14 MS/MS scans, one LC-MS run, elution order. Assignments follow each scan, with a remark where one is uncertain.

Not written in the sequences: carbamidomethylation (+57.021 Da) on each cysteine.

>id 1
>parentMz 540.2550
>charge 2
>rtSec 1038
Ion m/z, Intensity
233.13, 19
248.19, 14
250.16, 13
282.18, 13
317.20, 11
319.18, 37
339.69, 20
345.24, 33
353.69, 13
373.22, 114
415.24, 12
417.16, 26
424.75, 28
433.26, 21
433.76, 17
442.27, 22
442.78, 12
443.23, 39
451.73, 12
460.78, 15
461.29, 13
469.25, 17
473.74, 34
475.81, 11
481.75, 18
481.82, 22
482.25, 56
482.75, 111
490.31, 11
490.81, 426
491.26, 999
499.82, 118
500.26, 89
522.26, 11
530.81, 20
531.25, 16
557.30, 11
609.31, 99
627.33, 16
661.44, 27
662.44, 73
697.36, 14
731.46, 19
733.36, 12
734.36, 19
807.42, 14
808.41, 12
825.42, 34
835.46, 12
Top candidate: RQSAPS[Phospho]PTR (low) / RQS[Phospho]APSPTR (low)
The fragments leave the site open.
Measured neutral mass: 1078.495 Da
Ions assigned, taking the likeliest candidate: [(373.22, "y3"), (443.23, "b4"), (697.36, "y7-H3PO4"), (825.42, "y8-H3PO4"), (609.31, "b6-H3PO4"), (353.69, "b7-H3PO4²⁺"), (807.42, "b8-H3PO4"), (415.24, "a4"), (491.26, "precursor-H3PO4²⁺"), (531.25, "precursor-H2O²⁺")]

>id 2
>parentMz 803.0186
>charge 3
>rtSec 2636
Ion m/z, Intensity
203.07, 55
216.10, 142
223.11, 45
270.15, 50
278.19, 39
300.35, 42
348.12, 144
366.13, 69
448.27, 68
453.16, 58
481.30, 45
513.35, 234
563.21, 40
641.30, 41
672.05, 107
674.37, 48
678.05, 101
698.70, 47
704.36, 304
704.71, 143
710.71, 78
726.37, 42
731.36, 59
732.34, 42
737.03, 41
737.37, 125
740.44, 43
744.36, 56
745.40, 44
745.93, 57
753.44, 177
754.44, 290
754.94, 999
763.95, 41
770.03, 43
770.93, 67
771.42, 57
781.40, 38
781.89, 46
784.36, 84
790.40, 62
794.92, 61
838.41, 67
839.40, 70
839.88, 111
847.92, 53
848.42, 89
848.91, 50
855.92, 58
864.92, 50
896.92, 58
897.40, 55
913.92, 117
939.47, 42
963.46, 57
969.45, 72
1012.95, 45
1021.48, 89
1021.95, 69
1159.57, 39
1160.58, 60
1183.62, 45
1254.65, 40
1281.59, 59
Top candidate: DSYSQMQSQAGGNNTGST[Phospho]PLRK (moderate) / DSYSQMQSQAGGNNTGS[Phospho]TPLRK (very low)
The fragments leave the site open.
Measured neutral mass: 2406.034 Da
Ions assigned, taking the likeliest candidate: [(513.35, "y4"), (781.40, "y6"), (939.47, "y8"), (1281.59, "y12"), (641.30, "y12²⁺"), (784.36, "y15²⁺"), (913.92, "y17²⁺"), (1021.48, "y19²⁺"), (203.07, "b2"), (366.13, "b3"), (453.16, "b4"), (740.44, "y7-H3PO4"), (1183.62, "y12-H3PO4"), (1254.65, "y13-H3PO4"), (732.34, "y14-NH3²⁺"), (839.88, "y16-NH3²⁺"), (864.92, "y17-H3PO4²⁺"), (1012.95, "y19-NH3²⁺"), (348.12, "b3-H2O"), (563.21, "b5-H2O")]

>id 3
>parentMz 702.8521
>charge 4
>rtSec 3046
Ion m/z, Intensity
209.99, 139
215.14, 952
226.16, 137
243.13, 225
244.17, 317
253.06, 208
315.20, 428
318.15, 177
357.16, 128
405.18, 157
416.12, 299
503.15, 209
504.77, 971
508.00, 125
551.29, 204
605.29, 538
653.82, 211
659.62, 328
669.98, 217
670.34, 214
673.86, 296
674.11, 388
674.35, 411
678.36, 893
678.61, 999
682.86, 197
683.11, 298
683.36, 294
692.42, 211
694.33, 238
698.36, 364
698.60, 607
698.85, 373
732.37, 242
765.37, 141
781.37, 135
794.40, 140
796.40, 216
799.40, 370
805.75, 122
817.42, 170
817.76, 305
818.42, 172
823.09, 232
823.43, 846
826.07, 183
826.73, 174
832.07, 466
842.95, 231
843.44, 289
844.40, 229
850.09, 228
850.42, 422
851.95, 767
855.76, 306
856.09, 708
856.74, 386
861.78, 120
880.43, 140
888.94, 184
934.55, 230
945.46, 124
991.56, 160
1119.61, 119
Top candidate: ELPRPVLEGQQS[Phospho]ERTPNNRPDAPK (moderate) / ELPRPVLEGQQSERT[Phospho]PNNRPDAPK (very low)
The fragments leave the site open.
Measured neutral mass: 2807.379 Da
Ions assigned, taking the likeliest candidate: [(244.17, "y2"), (315.20, "y3"), (504.77, "y9²⁺"), (781.37, "y13²⁺"), (856.09, "y22³⁺"), (243.13, "b2"), (692.42, "b6"), (934.55, "b8"), (991.56, "b9"), (1119.61, "b10"), (850.42, "b14²⁺"), (832.07, "b21³⁺"), (855.76, "b22³⁺"), (226.16, "y2-H2O"), (732.37, "y13-H3PO4²⁺"), (796.40, "y14-H3PO4²⁺"), (888.94, "y16-H3PO4²⁺"), (698.85, "b12-H2O²⁺"), (851.95, "b15-H3PO4²⁺"), (215.14, "a2"), (678.36, "precursor-H3PO4⁴⁺"), (698.36, "precursor-H2O⁴⁺"), (698.60, "precursor-NH3⁴⁺"), (694.33, "int. PNNRPD"), (678.61, "precursor-H3PO4⁴⁺+i")]

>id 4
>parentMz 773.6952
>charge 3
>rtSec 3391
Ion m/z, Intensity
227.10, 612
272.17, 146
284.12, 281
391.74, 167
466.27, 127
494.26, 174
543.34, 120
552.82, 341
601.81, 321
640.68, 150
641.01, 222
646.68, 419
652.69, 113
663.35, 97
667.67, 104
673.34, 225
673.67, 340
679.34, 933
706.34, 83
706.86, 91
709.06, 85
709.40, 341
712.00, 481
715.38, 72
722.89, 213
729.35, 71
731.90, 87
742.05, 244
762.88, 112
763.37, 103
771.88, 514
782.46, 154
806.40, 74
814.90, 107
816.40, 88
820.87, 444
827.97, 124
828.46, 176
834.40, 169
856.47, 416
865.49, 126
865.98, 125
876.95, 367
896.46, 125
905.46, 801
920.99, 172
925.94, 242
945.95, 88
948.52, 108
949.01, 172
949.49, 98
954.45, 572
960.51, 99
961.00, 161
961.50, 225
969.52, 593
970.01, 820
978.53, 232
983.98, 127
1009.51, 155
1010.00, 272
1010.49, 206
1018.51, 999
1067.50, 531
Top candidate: GQPEGPLPSSS[Phospho]PRS[Phospho]PSGLRPR (moderate) / GQPEGPLPSS[Phospho]SPRS[Phospho]PSGLRPR (very low)
The fragments leave the site open.
Measured neutral mass: 2318.064 Da
Ions assigned, taking the likeliest candidate: [(272.17, "y2"), (782.46, "y7"), (391.74, "y7²⁺"), (601.81, "y10²⁺"), (820.87, "y14²⁺"), (925.94, "y16²⁺"), (954.45, "y17²⁺"), (1067.50, "y19²⁺"), (712.00, "y19³⁺"), (679.34, "b7"), (552.82, "y10-H3PO4²⁺"), (771.88, "y14-H3PO4²⁺"), (876.95, "y16-H3PO4²⁺"), (905.46, "y17-H3PO4²⁺"), (945.95, "y17-NH3²⁺"), (1018.51, "y19-H3PO4²⁺"), (284.12, "int. PEG"), (494.26, "int. PEGPL")]

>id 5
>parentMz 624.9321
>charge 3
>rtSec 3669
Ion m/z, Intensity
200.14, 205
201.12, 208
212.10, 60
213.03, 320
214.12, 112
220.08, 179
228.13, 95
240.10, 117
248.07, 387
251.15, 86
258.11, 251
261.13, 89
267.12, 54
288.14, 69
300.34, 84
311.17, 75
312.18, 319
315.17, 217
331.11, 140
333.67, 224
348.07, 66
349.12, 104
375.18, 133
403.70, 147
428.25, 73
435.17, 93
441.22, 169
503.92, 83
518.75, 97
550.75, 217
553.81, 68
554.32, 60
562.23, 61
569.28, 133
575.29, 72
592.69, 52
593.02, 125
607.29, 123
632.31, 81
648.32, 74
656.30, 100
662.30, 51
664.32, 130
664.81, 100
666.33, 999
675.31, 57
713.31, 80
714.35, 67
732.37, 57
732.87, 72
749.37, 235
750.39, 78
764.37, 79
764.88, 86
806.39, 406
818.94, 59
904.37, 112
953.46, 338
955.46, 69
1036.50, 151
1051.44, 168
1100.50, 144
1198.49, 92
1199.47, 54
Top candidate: SCTVNIM[Oxidation]FGT[Phospho]PQEHR (very high)
Modifications: oxidation on M7 and phosphorylation on T10 | Theoretical neutral mass: 1871.7696 Da | Measured neutral mass: 1871.774 Da
Ions assigned: [(312.18, "y2"), (441.22, "y3"), (569.28, "y4"), (666.33, "y5"), (333.67, "y5²⁺"), (904.37, "y7"), (1051.44, "y8"), (1198.49, "y9"), (713.31, "y11²⁺"), (248.07, "b2"), (349.12, "b3"), (562.23, "b5"), (675.31, "b6"), (648.32, "y5-H2O"), (749.37, "y6-H3PO4"), (806.39, "y7-H3PO4"), (403.70, "y7-H3PO4²⁺"), (953.46, "y8-H3PO4"), (1100.50, "y9-H3PO4"), (550.75, "y9-H3PO4²⁺"), (607.29, "y10-H3PO4²⁺"), (664.32, "y11-H3PO4²⁺"), (764.37, "y13-H3PO4²⁺"), (331.11, "b3-H2O"), (220.08, "a2"), (200.14, "int. NI-CO"), (201.12, "int. TV"), (214.12, "int. VN"), (228.13, "int. NI"), (240.10, "int. QE-H2O"), (258.11, "int. QE"), (261.13, "int. IM[Oxidation]"), (315.17, "int. TVN"), (428.25, "int. TVNI"), (764.88, "y13-H3PO4²⁺+i")]

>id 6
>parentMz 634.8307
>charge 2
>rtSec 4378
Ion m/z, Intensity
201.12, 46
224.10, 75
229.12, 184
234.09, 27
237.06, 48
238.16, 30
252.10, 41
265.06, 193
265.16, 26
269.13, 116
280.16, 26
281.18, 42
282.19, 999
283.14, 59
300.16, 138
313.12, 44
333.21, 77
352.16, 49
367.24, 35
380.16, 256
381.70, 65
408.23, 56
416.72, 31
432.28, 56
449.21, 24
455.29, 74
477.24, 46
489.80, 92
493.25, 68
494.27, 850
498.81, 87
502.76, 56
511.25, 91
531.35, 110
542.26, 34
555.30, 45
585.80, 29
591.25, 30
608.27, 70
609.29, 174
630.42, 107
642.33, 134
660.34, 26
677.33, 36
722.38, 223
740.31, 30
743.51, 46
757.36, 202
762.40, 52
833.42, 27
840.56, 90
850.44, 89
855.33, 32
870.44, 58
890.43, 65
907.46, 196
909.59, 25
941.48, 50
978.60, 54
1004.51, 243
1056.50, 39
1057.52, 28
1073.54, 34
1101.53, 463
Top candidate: SSSS[Phospho]PLVVVSVK (high)
Modifications: phosphorylation on S4 | Theoretical neutral mass: 1267.6425 Da | Measured neutral mass: 1267.647 Da
Ions assigned: [(333.21, "y3"), (432.28, "y4"), (531.35, "y5"), (630.42, "y6"), (743.51, "y7"), (840.56, "y8"), (455.29, "y9-H3PO4²⁺"), (498.81, "y10-H3PO4²⁺")]

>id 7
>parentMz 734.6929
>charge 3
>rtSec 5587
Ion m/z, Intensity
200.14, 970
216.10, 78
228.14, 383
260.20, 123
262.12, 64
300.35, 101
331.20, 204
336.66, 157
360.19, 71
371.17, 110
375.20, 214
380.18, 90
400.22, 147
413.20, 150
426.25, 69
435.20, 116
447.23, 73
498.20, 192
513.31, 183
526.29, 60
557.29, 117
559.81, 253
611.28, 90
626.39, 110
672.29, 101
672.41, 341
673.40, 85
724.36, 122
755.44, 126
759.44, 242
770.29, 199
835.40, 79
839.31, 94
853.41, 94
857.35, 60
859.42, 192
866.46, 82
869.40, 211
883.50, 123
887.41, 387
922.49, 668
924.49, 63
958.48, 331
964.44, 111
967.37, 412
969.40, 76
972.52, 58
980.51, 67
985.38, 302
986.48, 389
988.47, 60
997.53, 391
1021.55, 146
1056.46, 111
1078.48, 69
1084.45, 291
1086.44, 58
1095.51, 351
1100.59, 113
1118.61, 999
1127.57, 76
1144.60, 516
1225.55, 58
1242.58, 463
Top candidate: RSLS[Phospho]MDSQVPVYSPSIDLK (low) / RS[Phospho]LSMDSQVPVYSPSIDLK (very low)
The fragments leave the site open.
Measured neutral mass: 2201.057 Da
Ions assigned, taking the likeliest candidate: [(260.20, "y2"), (922.49, "y8"), (1021.55, "y9"), (1118.61, "y10"), (559.81, "y10²⁺"), (770.29, "b6"), (985.38, "b8"), (1084.45, "b9"), (426.25, "b4-H3PO4"), (557.29, "b5-H3PO4"), (336.66, "b6-H3PO4²⁺"), (839.31, "b7-H2O"), (380.18, "b7-H3PO4²⁺"), (887.41, "b8-H3PO4"), (967.37, "b8-H2O"), (986.48, "b9-H3PO4"), (1056.46, "a9"), (360.19, "int. PVY"), (413.20, "int. PSID"), (447.23, "int. PVYS"), (526.29, "int. PSIDL")]

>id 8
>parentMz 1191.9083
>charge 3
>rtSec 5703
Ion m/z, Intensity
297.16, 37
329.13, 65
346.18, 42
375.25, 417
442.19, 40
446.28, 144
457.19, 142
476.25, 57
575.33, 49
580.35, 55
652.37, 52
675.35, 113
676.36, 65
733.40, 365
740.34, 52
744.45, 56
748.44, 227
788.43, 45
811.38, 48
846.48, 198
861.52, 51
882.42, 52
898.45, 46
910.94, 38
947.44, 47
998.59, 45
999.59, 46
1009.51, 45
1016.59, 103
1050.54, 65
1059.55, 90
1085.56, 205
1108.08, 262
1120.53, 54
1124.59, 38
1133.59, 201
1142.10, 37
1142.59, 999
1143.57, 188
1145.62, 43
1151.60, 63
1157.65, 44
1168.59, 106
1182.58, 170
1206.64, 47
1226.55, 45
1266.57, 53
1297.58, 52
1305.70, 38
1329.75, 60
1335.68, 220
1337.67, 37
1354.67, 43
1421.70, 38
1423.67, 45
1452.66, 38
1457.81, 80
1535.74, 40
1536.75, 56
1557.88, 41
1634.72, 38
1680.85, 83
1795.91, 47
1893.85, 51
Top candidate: TPKPVEPAASDLEPFTPTDQSVT[Phospho]PEAIAQGGQSK (high)
Modifications: phosphorylation on T23 | Theoretical neutral mass: 3572.6924 Da | Measured neutral mass: 3572.703 Da
Ions assigned: [(476.25, "y5"), (675.35, "y7"), (788.43, "y8"), (1085.56, "y11"), (1266.57, "y12"), (1452.66, "y14"), (1893.85, "y18"), (947.44, "y18²⁺"), (652.37, "b6"), (1206.64, "b12"), (1335.68, "b13"), (1680.85, "b16"), (1168.59, "y12-H3PO4"), (1795.91, "y18-H3PO4"), (898.45, "y18-H3PO4²⁺")]

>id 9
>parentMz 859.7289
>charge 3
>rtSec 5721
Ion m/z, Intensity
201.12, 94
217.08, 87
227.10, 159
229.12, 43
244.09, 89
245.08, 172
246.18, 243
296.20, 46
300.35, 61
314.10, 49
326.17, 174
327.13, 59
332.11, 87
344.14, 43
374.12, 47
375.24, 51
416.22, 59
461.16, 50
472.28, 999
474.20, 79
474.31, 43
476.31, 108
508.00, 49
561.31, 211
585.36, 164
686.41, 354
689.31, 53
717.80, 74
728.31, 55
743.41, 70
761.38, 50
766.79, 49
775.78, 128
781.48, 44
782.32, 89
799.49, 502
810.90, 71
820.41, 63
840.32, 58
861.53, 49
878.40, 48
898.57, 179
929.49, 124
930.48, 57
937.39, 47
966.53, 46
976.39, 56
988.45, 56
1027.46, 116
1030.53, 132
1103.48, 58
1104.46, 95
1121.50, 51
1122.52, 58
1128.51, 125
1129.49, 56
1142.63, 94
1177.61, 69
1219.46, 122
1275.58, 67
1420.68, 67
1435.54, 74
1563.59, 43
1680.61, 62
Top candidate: ALSS[Phospho]LHGDDQDSEDEVLTIPEVK (low) / ALS[Phospho]SLHGDDQDSEDEVLTIPEVK (low)
The fragments leave the site open.
Measured neutral mass: 2576.165 Da
Ions assigned, taking the likeliest candidate: [(246.18, "y2"), (472.28, "y4"), (585.36, "y5"), (686.41, "y6"), (799.49, "y7"), (898.57, "y8"), (1142.63, "y10"), (689.31, "b6"), (976.39, "b9"), (1104.46, "b10"), (1219.46, "b11"), (1435.54, "b13"), (775.78, "b14²⁺"), (840.32, "b15²⁺"), (781.48, "y7-H2O"), (728.31, "b7-H2O"), (878.40, "b9-H3PO4"), (1121.50, "b11-H3PO4"), (766.79, "b14-H2O²⁺"), (937.39, "b17-H2O²⁺"), (201.12, "int. LS"), (217.08, "int. SE"), (227.10, "int. PE"), (229.12, "int. EV"), (244.09, "int. DQ"), (245.08, "int. ED"), (314.10, "int. DSE-H2O"), (326.17, "int. PEV"), (332.11, "int. DSE"), (344.14, "int. DEV"), (374.12, "int. EDE"), (461.16, "int. SEDE")]

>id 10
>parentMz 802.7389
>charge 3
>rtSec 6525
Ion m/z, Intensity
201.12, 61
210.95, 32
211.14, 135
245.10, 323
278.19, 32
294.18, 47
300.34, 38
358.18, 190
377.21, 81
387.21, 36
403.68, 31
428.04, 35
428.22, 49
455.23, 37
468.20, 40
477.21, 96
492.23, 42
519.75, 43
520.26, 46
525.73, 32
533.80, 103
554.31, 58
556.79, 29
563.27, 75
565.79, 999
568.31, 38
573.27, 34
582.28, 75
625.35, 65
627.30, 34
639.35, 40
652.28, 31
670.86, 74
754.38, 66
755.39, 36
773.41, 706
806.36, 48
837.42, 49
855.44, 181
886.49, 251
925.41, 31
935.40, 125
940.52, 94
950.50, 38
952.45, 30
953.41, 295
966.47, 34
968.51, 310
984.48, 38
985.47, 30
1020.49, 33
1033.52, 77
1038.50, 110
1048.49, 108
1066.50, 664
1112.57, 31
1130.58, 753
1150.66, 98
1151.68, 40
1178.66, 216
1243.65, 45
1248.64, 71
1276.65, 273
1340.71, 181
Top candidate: LSRQS[Phospho]ATEIPLPM[Oxidation]LPLADTEK (moderate) / LS[Phospho]RQSATEIPLPM[Oxidation]LPLADTEK (very low)
The fragments leave the site open.
Measured neutral mass: 2405.195 Da
Ions assigned, taking the likeliest candidate: [(377.21, "y3"), (492.23, "y4"), (563.27, "y5"), (773.41, "y7"), (387.21, "y7²⁺"), (886.49, "y8"), (1033.52, "y9"), (1130.58, "y10"), (565.79, "y10²⁺"), (1243.65, "y11"), (1340.71, "y12"), (670.86, "y12²⁺"), (201.12, "b2"), (652.28, "b5"), (953.41, "b8"), (477.21, "b8²⁺"), (1066.50, "b9"), (582.28, "b10²⁺"), (1276.65, "b11"), (755.39, "y7-H2O"), (1112.57, "y10-H2O"), (556.79, "y10-H2O²⁺"), (952.45, "y17-H2O²⁺"), (554.31, "b5-H3PO4"), (625.35, "b6-H3PO4"), (806.36, "b7-H2O"), (403.68, "b7-H2O²⁺"), (855.44, "b8-H3PO4"), (935.40, "b8-H2O"), (428.22, "b8-H3PO4²⁺"), (468.20, "b8-H2O²⁺"), (968.51, "b9-H3PO4"), (1048.49, "b9-H2O"), (573.27, "b10-H2O²⁺"), (1178.66, "b11-H3PO4"), (1038.50, "a9"), (1248.64, "a11"), (211.14, "int. IP"), (245.10, "int. PM[Oxidation]"), (358.18, "int. LPM[Oxidation]"), (455.23, "int. PLPM[Oxidation]"), (627.30, "int. PLADTE"), (639.35, "int. PM[Oxidation]LPLA")]

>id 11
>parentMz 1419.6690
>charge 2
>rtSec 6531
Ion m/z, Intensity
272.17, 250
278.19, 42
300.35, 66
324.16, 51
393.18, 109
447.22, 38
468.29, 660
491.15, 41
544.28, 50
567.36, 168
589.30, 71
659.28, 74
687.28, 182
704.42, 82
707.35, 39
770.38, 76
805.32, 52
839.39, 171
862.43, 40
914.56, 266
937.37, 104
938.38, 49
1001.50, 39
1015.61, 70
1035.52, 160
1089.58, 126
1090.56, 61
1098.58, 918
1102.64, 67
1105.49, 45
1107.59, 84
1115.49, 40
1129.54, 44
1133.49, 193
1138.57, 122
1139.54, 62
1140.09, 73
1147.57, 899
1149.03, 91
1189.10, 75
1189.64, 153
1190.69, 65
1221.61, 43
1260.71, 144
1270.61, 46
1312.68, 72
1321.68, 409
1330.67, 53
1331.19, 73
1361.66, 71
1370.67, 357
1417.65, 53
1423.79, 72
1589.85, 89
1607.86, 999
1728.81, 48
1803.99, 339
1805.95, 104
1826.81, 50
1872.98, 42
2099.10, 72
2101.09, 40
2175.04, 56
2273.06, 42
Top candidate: ISYT[Phospho]PPES[Phospho]PVPSYASSTPLHVPVPR (high)
Modifications: phosphorylation on T4 and phosphorylation on S8 | Theoretical neutral mass: 2837.3078 Da | Measured neutral mass: 2837.323 Da
Ions assigned: [(272.17, "y2"), (468.29, "y4"), (567.36, "y5"), (704.42, "y6"), (914.56, "y8"), (1015.61, "y9"), (1102.64, "y10"), (1260.71, "y12"), (1423.79, "y13"), (1607.86, "y15"), (1803.99, "y17"), (1147.57, "y21²⁺"), (1589.85, "y15-H2O"), (1872.98, "y18-H3PO4"), (2099.10, "y20-H3PO4"), (1098.58, "y21-H3PO4²⁺"), (1138.57, "y21-H2O²⁺"), (1189.10, "y22-H3PO4²⁺"), (1270.61, "y23-H3PO4²⁺"), (447.22, "b4-H3PO4"), (544.28, "b5-H3PO4"), (770.38, "b7-H3PO4"), (937.37, "b8-H3PO4"), (1133.49, "b10-H3PO4"), (1826.81, "b17-H3PO4"), (2273.06, "b21-H3PO4"), (1370.67, "precursor-H3PO4²⁺"), (324.16, "int. PPE"), (491.15, "int. PPES[Phospho]"), (687.28, "int. PPES[Phospho]PV")]

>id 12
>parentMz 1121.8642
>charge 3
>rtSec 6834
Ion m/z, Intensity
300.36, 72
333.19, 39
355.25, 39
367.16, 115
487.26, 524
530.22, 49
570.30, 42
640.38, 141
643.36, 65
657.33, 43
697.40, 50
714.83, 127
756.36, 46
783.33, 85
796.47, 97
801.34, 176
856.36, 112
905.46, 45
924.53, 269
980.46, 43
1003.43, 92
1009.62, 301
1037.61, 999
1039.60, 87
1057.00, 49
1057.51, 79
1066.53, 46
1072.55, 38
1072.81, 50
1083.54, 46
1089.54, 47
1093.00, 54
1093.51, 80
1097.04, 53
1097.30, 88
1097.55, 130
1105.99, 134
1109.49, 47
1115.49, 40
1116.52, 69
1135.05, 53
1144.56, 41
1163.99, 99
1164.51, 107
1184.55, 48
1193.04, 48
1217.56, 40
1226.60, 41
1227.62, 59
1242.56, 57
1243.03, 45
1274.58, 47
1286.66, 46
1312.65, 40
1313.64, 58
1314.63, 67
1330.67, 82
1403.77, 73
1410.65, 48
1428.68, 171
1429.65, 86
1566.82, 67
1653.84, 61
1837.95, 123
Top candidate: RVVLGDGVQLPPGDYSTT[Phospho]PGGTLFSTT[Phospho]PGGTR (moderate) / RVVLGDGVQLPPGDYS[Phospho]TTPGGTLFSTT[Phospho]PGGTR (very low) / RVVLGDGVQLPPGDYSTT[Phospho]PGGTLFS[Phospho]TTPGGTR (very low)
The fragments leave the site open.
Measured neutral mass: 3362.571 Da
Ions assigned, taking the likeliest candidate: [(333.19, "y3"), (487.26, "y5"), (856.36, "y8"), (1003.43, "y9"), (1116.52, "y10"), (1217.56, "y11"), (1274.58, "y12"), (714.83, "y14²⁺"), (1163.99, "y22²⁺"), (355.25, "b3"), (640.38, "b6"), (697.40, "b7"), (796.47, "b8"), (924.53, "b9"), (1037.61, "b10"), (1403.77, "b14"), (1566.82, "b15"), (570.30, "y6-H3PO4"), (905.46, "y9-H3PO4"), (1330.67, "y14-H3PO4"), (1410.65, "y14-H2O"), (756.36, "y15-H3PO4²⁺"), (1837.95, "b18-H3PO4"), (1009.62, "a10"), (367.16, "int. PPGD")]

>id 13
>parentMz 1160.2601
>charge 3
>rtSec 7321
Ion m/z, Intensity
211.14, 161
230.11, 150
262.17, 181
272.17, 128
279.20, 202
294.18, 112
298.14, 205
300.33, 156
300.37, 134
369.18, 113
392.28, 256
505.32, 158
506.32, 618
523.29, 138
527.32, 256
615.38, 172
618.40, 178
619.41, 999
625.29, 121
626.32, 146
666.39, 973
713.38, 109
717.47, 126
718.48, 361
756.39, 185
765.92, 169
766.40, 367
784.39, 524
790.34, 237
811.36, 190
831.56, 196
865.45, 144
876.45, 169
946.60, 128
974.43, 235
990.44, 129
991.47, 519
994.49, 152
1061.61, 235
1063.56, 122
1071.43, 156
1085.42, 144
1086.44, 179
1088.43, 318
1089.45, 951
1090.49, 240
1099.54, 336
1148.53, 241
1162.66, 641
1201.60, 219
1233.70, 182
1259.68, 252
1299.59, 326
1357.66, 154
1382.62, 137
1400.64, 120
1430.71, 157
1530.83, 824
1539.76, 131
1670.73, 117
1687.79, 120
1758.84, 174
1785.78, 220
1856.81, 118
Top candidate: HAPTYTIPLS[Phospho]PVLS[Phospho]PTLPAEAPTAQVPPSLPR (high)
Modifications: phosphorylation on S10 and phosphorylation on S14 | Theoretical neutral mass: 3477.7350 Da | Measured neutral mass: 3477.758 Da
Ions assigned: [(272.17, "y2"), (666.39, "y6"), (1162.66, "y11"), (1233.70, "y12"), (1530.83, "y15"), (765.92, "y15²⁺"), (784.39, "b7"), (1357.66, "b12"), (1063.56, "b10-H3PO4"), (1259.68, "b12-H3PO4"), (1539.76, "b14-H3PO4"), (294.18, "int. VPP"), (298.14, "int. PAE"), (369.18, "int. PAEA")]

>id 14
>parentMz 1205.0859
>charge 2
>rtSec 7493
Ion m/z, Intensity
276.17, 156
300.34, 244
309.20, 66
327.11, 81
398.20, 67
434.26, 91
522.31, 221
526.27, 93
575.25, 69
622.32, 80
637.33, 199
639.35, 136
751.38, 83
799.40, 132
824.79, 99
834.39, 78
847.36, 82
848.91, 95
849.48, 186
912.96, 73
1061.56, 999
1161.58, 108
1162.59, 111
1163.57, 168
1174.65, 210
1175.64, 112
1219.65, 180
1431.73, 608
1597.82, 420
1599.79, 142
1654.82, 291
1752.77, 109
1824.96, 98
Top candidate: TINSAGLGPS[Phospho]PCLPDLVDFVTR (high)
Modifications: phosphorylation on S10 | Theoretical neutral mass: 2408.1447 Da | Measured neutral mass: 2408.157 Da
Ions assigned: [(276.17, "y2"), (522.31, "y4"), (637.33, "y5"), (849.48, "y7"), (1061.56, "y9"), (1174.65, "y10"), (1431.73, "y12"), (1752.77, "y15"), (1597.82, "y14-H3PO4"), (799.40, "y14-H3PO4²⁺"), (1654.82, "y15-H3PO4"), (1824.96, "y17-H3PO4"), (912.96, "y17-H3PO4²⁺"), (398.20, "b4-H2O"), (526.27, "b6-H2O"), (639.35, "b7-H2O")]

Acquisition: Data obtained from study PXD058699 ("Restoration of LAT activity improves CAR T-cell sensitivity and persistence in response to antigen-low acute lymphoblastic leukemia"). The sample was taken from Homo sapiens. Sample details: strain: Jurkat (CD22BBz CAR clone) co-incubated with NALM6; material: cells; time: 15 min co-incubation; extract: phosphopeptides (TiO2 and Fe-NTA enrichment); fraction: high pH fraction 11. The sample was digested using trypsin. Instrument: Q Exactive HF-X; fragmentation: HCD.